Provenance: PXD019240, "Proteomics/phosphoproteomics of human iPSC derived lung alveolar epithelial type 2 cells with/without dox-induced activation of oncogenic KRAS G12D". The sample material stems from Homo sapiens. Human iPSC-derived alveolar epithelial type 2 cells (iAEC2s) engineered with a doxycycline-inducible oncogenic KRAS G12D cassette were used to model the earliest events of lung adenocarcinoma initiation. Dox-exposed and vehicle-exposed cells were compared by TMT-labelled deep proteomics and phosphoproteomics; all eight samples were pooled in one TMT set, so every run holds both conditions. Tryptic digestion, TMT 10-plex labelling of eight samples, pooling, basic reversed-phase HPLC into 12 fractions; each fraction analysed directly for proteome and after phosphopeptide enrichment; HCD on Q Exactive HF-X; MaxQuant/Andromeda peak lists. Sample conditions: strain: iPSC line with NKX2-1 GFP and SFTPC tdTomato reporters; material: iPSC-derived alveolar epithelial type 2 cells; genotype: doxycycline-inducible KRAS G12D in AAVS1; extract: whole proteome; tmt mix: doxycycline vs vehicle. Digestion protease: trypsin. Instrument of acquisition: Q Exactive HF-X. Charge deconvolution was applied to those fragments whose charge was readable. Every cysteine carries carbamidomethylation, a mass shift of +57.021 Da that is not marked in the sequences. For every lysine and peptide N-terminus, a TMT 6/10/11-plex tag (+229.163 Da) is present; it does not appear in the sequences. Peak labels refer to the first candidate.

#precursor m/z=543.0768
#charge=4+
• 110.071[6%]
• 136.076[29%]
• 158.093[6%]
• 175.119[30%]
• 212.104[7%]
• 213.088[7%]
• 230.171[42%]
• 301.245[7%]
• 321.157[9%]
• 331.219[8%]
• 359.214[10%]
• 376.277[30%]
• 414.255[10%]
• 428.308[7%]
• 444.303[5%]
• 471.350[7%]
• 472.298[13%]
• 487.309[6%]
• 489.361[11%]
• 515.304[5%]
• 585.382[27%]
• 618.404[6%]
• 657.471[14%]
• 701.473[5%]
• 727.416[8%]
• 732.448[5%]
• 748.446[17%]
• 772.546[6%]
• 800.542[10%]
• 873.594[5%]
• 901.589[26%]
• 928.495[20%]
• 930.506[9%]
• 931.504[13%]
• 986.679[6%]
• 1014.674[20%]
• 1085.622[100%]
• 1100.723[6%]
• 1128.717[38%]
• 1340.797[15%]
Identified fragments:
376.277,y1 +K
489.361,y2 +I
618.404,y3 +E
732.448,y4 +N
701.473,b2 +KN
800.542,b3 +V
901.589,b4 +T
1014.674,b5 +L
1128.717,b6 +N
1340.797,b8 +PD
471.350,y2-H2O
772.546,a3
873.594,a4
986.679,a5
1100.723,a6
230.171,tag ion
Sequences that fit:
1) KNVTLNPDPNEIK 99%
Elemental formula: C88[13C]12H168N21[15N]3O28; Monoisotopic mass: 2168.2774 Da; Precursor neutral mass: 2168.278 Da; Residues the ladder does not order: K1-N2, P7-D8